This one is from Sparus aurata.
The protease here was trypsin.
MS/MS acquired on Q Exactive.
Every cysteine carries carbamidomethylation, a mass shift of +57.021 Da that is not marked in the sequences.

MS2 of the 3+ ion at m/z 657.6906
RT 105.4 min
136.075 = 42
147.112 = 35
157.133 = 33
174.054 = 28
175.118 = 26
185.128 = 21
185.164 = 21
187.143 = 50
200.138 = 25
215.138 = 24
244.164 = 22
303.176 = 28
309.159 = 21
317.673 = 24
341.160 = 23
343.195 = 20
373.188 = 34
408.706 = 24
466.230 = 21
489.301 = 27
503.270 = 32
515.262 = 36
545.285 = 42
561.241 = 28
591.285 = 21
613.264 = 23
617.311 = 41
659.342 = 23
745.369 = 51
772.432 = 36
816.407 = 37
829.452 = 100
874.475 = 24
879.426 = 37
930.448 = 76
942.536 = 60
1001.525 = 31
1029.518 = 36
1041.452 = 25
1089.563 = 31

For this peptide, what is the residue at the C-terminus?
The residue is lysine (K).

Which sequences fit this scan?
RQFANQANVIGPWIQTK (confidence 99%)

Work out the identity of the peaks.
829.452 y(7)
930.448 b(8)
942.536 y(8)
745.369 b(6)
617.311 b(5)
816.407 b(7)
772.432 y(6)
515.262 b(9)++
1029.518 b(9)
147.112 y(1)
373.188 b(6)++
503.270 b(4)
1001.525 a(9)
489.301 y(4)
408.706 b(7)++
341.160 int(GPW)
309.159 b(5)++
343.195 int(IQT)

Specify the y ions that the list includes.
y1, y4, y6, y7 and y8.

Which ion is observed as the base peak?
The peak at m/z 829.452 is y(7): the last 7 residues (GPWIQTK), charge 1+.

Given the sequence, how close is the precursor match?
The error is +0.7 ppm, given a calculated m/z of 657.6902.

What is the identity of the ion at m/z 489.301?
m/z 489.301, ion y(4), the last 4 residues (IQTK), charge 1+.